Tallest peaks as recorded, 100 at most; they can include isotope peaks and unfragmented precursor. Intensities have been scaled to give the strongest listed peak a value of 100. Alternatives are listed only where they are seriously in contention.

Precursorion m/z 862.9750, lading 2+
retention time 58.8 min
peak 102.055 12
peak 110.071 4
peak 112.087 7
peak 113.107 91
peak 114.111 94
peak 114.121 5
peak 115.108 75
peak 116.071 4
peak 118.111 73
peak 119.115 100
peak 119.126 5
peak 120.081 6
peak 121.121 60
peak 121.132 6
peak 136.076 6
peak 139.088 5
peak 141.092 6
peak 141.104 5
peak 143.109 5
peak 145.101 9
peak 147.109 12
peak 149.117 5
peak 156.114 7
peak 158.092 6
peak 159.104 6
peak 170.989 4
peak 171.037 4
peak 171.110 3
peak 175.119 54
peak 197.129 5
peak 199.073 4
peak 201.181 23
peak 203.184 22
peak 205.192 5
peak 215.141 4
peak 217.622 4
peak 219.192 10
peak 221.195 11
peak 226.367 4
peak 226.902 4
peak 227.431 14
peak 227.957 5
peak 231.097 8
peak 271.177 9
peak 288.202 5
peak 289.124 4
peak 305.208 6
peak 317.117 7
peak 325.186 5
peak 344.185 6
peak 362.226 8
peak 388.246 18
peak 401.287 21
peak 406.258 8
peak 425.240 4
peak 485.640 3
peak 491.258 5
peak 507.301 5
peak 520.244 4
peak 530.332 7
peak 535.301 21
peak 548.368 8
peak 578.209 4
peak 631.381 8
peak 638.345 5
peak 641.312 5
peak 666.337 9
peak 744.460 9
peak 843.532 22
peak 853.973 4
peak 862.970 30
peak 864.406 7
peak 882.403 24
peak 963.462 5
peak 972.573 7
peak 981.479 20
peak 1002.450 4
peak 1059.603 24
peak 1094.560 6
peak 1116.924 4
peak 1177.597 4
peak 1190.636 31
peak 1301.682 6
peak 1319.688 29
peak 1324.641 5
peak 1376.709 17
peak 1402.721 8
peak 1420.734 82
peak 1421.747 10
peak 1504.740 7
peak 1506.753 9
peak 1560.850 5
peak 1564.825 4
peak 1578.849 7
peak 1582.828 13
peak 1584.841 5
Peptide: (+304.21)-TEMSEVLTEILR, 0.99
Modified residues: an iTRAQ 8-plex tag on the N-terminus
Molecular formula: C67[13C]7H129N18[15N]O25S
Intensity explained: 66%
Cleavages seen: 11 of 11
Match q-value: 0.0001
Observed mass: 1723.935 Da
Stretches of unproven order: none
Peaks accounted for: y1 = 175.119 | y2 = 288.202 | y3 = 401.287 | y4 = 530.332 | y5 = 631.381 | y6 = 744.460 | y7 = 843.532 | y8 = 972.573 | y9 = 1059.603 | y10 = 1190.636 | y11 = 1319.688 | b1 = 406.258 | b2 = 535.301 | b3 = 666.337 | b5 = 882.403 | b6 = 981.479 | b7 = 1094.560 | b9 = 1324.641 | y1-NH3 = 158.092 | y2-NH3 = 271.177 | y11-H2O = 1301.682 | b6-H2O = 963.462 | b8-H2O = 1177.597 | a2 = 507.301 | a3 = 638.345 | precursor-H2O(2+) = 853.973 | precursor(2+) = 862.970 | internal LT-H2O = 197.129 | internal LT = 215.141 | internal TE = 231.097 | immonium E = 102.055 | immonium R-NH3 = 112.087 | tag reporter = 113.107 | tag reporter = 114.111 | tag reporter = 114.121 | tag reporter = 115.108 | tag reporter = 118.111 | tag reporter = 119.115 | tag reporter = 121.121

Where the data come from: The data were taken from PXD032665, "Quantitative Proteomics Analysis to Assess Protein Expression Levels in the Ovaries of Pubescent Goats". The biological material was derived from Capra hircus. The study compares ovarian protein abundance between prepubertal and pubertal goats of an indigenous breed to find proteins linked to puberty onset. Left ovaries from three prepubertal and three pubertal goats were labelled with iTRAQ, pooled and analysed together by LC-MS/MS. Conditions of this sample: strain: Anhui white goat; material: ovary; itraq mix: prepubertal and pubertal ovaries. Digested with trypsin. Recorded on Q Exactive HF.